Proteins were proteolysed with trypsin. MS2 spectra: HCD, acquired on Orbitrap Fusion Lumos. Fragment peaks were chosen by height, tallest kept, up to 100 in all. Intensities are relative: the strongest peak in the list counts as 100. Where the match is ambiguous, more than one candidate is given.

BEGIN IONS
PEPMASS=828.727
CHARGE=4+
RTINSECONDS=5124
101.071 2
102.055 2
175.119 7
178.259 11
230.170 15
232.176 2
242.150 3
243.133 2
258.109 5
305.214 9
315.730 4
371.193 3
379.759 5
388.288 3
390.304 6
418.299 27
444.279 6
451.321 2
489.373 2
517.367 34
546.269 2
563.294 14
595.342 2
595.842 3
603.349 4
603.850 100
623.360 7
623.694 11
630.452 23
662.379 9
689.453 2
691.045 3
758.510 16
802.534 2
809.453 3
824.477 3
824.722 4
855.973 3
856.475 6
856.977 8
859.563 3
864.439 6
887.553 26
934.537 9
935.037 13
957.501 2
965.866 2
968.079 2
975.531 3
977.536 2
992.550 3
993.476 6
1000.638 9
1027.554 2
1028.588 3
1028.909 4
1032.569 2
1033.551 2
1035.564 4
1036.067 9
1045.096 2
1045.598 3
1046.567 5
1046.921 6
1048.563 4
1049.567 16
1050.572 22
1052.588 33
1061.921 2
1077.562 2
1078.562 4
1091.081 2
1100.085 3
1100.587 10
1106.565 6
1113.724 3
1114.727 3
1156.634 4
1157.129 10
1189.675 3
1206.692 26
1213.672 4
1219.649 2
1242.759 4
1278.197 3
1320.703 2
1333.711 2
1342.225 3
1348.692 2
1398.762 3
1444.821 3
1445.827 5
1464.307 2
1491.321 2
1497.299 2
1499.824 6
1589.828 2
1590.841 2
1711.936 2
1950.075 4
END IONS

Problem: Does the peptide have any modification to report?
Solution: Yes, report a TMTpro tag on the N-terminus, a TMTpro tag on K12 and a TMTpro tag on K17.

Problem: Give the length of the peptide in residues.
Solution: 22 amino acid residues.

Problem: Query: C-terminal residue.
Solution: Arginine, symbol R.

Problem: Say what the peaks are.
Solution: y1 at 175.12 | y5 at 563.29 | y8 at 1206.69 | y8^2+ at 603.85 | y12^2+ at 934.54 | y12^3+ at 623.36 | y14^2+ at 1035.56 | y15^2+ at 1100.09 | y16^2+ at 1156.63 | b1 at 418.30 | b2 at 517.37 | b3 at 630.45 | b4 at 758.51 | b5 at 887.55 | b6 at 1000.64 | b7 at 1113.72 | b8 at 1242.76 | b10 at 1444.82 | y5-NH3 at 546.27 | y8-NH3 at 1189.68 | y8-NH3^2+ at 595.34 | y15-H2O^2+ at 1091.08 | b14-NH3^2+ at 1045.10 | a1 at 390.30 | a2 at 489.37 | a5 at 859.56 | precursor-NH3^4+ at 824.48 | internal-LQ at 242.15 | internal-EI at 243.13 | internal-QE at 258.11 | internal-LQE at 371.19 | internal-DGK(tmtpro)G at 662.38 | imm(Q) at 101.07 | imm(E) at 102.06 | whole tag at 305.21 | y12^3+ iso1 at 623.69 | precursor-NH3^4+ iso1 at 824.72 | y12^2+ iso1 at 935.04 | y14^2+ iso1 at 1036.07 | b14-NH3^2+ iso1 at 1045.60 | b7 iso1 at 1114.73 | b10 iso1 at 1445.83

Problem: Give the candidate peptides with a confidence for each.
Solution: (tmtpro)-LVLQEILESDGK(tmtpro)GDPNK(tmtpro)PSGFR, 99%

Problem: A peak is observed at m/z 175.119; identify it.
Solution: The ion observed at m/z 175.119 is y1. It represents the last residue (R), charge 1+.

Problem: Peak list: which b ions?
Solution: b1, b2, b3, b4, b5, b6, b7, b8 and b10.

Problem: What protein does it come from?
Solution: PDZ and LIM domain protein 1 (Pdlim1, O70400), residues 215 to 236.